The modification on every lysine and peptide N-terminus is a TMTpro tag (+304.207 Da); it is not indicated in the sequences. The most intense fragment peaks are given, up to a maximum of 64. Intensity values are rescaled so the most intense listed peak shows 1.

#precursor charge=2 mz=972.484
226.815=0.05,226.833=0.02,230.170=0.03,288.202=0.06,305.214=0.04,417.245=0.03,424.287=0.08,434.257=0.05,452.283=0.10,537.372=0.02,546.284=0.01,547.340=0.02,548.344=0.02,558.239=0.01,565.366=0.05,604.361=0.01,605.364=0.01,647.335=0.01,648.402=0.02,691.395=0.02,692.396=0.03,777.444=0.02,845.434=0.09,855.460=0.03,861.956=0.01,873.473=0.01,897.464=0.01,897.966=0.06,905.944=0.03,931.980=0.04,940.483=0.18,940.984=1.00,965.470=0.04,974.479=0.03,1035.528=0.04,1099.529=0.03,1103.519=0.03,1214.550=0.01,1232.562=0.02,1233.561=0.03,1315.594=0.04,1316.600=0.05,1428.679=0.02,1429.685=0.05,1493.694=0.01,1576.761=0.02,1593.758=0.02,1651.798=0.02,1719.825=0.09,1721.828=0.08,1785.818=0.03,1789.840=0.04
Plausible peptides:
1) FLM(ox)EEEPTTEEIR, confident, 99%
Chemical formula: C78[13C]7H135N17[15N]2O30S
Calculated monoisotopic mass: 1942.9518 Da
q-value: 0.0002
Precursor neutral mass: 1942.953 Da
Order not shown by the fragments: P7-T8, I12-R13
Ions assigned: 288.202 y2, 417.245 y3, 546.284 y4, 647.335 y5, 845.434 y7, 974.479 y8, 1103.519 y9, 1232.562 y10, 452.283 b1, 565.366 b2, 1099.529 b6, 1214.550 y10-H2O, 1315.594 y11-CH4SO, 1428.679 y12-CH4SO, 648.402 b3-CH4SO, 777.444 b4-CH4SO, 1035.528 b6-CH4SO, 424.287 a1, 537.372 a2, 940.483 parent-CH4SO++, 305.214 cleaved tag, 1316.600 y11-CH4SO M+1

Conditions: Organism(s): Bdellovibrio bacteriovorus HD100. Conditions of this sample: strain: HD100 and K-12 MG1655; material: cell pellet; genotype: wild type; medium: Ca/HEPES buffer. Protease: trypsin. Spectra from Orbitrap Fusion Lumos.